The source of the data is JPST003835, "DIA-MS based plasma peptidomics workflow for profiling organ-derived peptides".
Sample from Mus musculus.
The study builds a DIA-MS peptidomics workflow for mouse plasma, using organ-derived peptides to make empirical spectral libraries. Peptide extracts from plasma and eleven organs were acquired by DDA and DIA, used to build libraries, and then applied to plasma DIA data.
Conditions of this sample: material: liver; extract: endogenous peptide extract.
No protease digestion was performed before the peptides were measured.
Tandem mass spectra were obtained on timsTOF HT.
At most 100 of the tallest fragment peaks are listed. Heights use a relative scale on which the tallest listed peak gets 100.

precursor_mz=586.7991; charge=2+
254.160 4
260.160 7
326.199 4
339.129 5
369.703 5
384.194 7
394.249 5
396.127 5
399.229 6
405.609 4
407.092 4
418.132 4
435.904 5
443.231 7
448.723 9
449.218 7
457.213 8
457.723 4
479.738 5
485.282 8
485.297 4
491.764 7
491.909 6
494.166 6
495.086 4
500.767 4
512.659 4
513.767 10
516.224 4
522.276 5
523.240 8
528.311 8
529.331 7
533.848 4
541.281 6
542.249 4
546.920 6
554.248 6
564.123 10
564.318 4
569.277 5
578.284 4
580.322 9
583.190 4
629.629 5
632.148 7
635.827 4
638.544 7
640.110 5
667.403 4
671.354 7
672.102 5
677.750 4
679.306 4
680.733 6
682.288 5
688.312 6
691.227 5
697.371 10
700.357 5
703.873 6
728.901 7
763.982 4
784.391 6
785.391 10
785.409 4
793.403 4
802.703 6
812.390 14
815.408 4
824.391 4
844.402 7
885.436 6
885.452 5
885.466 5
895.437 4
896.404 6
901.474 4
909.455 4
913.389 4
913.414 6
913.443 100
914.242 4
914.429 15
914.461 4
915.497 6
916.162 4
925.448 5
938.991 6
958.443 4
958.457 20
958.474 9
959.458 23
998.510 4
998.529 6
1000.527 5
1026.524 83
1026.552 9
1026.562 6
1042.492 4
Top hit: TLNRPDSELQ [0.99]
Modifications: none
Calculated mass: 1171.5833 Da
Matched intensity: 42%
Backbone bonds with an ion: 7 of 9
Labelled peaks: 260.16 y(2); 688.31 y(6); 844.40 y(7); 958.46 y(8); 479.74 y(8)^2; 485.28 b(4); 697.37 b(6); 784.39 b(7); 913.44 b(8); 1026.52 b(9); 513.77 b(9)^2; 564.32 b(5)-H2O; 384.19 b(7)-NH3^2; 895.44 b(8)-H2O; 896.40 b(8)-NH3; 885.44 a(8); 998.53 a(9); 578.28 precursor-NH3^2; 542.25 PDSEL internal; 959.46 y(8) isotope